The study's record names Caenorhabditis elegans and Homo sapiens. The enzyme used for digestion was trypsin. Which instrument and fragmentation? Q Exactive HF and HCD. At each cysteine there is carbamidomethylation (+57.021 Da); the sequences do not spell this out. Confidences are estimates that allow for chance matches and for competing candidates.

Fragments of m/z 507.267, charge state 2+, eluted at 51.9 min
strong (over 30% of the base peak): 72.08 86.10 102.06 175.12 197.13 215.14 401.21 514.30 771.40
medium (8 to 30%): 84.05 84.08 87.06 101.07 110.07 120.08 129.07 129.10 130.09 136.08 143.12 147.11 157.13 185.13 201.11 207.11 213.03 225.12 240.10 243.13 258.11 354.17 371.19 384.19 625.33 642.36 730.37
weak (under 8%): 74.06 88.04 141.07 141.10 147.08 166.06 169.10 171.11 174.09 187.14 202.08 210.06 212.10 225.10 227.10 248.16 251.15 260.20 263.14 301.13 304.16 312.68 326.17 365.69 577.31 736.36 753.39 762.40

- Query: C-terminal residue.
  The residue is arginine (R).

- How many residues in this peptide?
  Length: 8 residues.

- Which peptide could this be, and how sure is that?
  ELEQLPER (confidence 0.99)

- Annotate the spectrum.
  84.05 immonium E-H2O
86.10 immonium L/I
101.07 immonium Q
102.06 a1
175.12 y1
215.14 a2
225.12 b2-H2O
227.10 internal-PE
240.10 internal-EQ-H2O
243.13 b2
258.11 internal-EQ
304.16 y2
312.68 y5-H2O++
354.17 b3-H2O
371.19 internal-LEQ
384.19 y3-NH3
401.21 y3
514.30 y4
625.33 y5-NH3
642.36 y5
753.39 y6-H2O
771.40 y6

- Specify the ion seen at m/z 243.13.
  That peak, m/z 243.13, is b2: the first 2 residues (EL), charge 1+.

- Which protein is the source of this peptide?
  DUF389 domain membrane protein (CELE_K06A5.2, O44551, Caenorhabditis elegans), residues 49 to 56.

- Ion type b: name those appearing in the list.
  b2.

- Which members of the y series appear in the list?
  y1, y2, y3, y4, y5 and y6.